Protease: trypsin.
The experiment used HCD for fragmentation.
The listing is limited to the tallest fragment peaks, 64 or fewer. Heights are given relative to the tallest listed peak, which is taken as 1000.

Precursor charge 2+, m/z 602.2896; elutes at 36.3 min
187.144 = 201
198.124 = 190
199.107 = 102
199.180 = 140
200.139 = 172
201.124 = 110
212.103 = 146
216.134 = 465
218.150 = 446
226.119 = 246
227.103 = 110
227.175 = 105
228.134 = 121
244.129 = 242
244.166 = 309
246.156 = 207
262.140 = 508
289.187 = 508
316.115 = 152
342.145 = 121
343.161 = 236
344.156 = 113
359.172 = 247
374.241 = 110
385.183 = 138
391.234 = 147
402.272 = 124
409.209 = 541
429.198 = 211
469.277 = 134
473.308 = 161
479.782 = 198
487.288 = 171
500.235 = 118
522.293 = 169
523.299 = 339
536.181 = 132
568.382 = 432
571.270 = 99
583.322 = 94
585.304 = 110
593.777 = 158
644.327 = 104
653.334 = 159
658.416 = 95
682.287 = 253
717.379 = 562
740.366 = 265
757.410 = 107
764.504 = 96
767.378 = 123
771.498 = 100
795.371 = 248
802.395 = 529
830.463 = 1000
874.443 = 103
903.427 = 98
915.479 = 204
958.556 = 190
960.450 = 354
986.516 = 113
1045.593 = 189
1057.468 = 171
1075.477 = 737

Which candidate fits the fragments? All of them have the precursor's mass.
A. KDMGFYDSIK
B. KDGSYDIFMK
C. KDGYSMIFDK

The answer is C. Matched fragment ions of the b and y series: 4 for A, 6 for B and 12 for C.

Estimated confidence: 0.99
Peak identities: 216.134 is a2+, 226.119 is b2-H2O+, 227.103 is b2-NH3+, 244.129 is b2+, 262.140 is y2+, 409.209 is y3+, 522.293 is y4+, 593.777 is parent-NH3++, 653.334 is y5+, 682.287 is b6+, 740.366 is y6+, 767.378 is a7+, 795.371 is b7+, 903.427 is y7+, 960.450 is y8+, 1057.468 is b9+, 1075.477 is y9+